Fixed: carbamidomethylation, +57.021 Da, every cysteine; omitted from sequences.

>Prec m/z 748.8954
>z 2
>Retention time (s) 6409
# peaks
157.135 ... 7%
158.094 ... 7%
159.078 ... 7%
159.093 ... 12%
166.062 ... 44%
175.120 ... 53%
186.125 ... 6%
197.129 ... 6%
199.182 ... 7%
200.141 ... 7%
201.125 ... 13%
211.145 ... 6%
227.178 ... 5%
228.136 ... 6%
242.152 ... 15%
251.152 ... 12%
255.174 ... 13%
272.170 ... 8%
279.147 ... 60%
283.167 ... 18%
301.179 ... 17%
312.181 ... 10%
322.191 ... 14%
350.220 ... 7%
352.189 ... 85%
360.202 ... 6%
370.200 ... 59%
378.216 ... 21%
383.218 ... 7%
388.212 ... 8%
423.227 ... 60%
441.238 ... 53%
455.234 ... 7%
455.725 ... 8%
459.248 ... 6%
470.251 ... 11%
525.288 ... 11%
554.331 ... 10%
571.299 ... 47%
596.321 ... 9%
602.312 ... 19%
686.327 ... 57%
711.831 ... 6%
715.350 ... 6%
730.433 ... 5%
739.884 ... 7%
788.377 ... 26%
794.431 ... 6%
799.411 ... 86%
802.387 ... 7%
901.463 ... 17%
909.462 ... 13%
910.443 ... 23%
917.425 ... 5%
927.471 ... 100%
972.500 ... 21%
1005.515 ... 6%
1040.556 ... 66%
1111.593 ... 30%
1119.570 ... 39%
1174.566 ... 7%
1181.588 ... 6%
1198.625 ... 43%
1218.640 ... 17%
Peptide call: (fo)-HLVFAIGEPCIGR
Certainty: likely, 70%
Other possibilities: another sequence or form [long shot, 30%]
Neutral mass: 1495.776 Da
Ion assignments: 158.094 -> y1-NH3; 166.062 -> b1; 175.120 -> y1; 242.152 -> AIG internal; 251.152 -> a2; 279.147 -> b2; 350.220 -> a3; 360.202 -> b3-H2O; 378.216 -> b3; 525.288 -> b4; 596.321 -> b5; 602.312 -> y5; 739.884 -> prec-H2O++; 788.377 -> y7; 901.463 -> y8; 972.500 -> y9; 1119.570 -> y10; 1218.640 -> y11

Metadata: The sample material stems from Bombyx mori. Digest: trypsin. Instrument used: Orbitrap Exploris 480. Fragmentation used: HCD.